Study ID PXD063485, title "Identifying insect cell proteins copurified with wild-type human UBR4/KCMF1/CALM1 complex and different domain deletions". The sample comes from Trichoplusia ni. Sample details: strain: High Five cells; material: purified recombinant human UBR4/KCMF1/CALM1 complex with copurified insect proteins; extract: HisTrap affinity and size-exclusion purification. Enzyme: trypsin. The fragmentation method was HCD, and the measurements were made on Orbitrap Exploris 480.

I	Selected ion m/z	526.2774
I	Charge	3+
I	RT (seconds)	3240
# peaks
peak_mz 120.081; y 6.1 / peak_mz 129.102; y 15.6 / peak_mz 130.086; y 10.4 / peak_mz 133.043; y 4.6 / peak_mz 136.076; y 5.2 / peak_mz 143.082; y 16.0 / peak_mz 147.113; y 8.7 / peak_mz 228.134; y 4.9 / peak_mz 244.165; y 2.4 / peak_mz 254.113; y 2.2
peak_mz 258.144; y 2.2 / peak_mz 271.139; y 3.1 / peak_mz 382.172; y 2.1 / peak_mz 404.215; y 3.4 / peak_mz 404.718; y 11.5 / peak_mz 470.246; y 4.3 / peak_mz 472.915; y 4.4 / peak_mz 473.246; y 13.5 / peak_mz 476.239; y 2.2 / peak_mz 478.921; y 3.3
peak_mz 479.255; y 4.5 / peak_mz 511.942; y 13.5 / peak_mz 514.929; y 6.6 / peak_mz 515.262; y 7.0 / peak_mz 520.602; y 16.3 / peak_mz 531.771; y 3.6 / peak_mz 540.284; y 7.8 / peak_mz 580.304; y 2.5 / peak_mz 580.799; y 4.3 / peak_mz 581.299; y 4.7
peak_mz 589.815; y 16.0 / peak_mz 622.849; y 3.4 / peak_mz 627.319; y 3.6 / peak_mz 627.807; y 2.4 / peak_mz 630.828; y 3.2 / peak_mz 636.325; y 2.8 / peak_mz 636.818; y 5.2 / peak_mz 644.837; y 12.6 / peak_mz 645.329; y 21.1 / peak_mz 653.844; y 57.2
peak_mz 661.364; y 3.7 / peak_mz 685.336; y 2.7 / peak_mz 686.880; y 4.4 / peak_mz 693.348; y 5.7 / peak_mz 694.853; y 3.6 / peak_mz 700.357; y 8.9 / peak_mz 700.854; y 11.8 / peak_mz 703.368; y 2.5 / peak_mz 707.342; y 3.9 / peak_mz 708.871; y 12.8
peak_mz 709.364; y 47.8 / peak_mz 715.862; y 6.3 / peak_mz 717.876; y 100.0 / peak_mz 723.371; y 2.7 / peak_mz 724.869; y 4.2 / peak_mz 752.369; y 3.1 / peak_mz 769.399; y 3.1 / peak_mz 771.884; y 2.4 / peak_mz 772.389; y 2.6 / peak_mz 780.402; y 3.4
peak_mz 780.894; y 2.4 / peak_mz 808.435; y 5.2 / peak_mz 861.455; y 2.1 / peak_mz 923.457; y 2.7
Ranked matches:
1) [+43.0058]-VQQVRDFTRQEK [0.85]
Modified residues: carbamylation on the N-terminus | Precursor error: -0.9 ppm | Share of listed intensity explained: 74% | Bond coverage: 9 of 11 | Protein: Protein purity of essence (LOC113494523, A0A7E5VK81) | Species: Trichoplusia ni
Annotation: 717.876 is y11 2+, 653.844 is y10 2+, 709.364 is y11-NH3 2+, 645.329 is y10-NH3 2+, 520.602 is prec-NH3 3+, 143.082 is b1, 589.815 is y9 2+, 129.102 is y1-H2O, 708.871 is y11-H2O 2+, 644.837 is y10-H2O 2+, 404.718 is y6 2+, 130.086 is y1-NH3, 147.113 is y1, 540.284 is y8 2+, 715.862 is b11 2+, 120.081 is F immonium, 808.435 is y6, 228.134 is QV internal, 581.299 is y9-NH3 2+, 479.255 is y11 3+ iso1, 707.342 is b11-NH3 2+, 661.364 is y5, 531.771 is y8-NH3 2+, 404.215 is y3, 478.921 is y11 3+, 769.399 is b6, 752.369 is b6-NH3, 271.139 is b2, 923.457 is y7, 258.144 is y2-H2O, 254.113 is b2-NH3, 382.172 is b3-NH3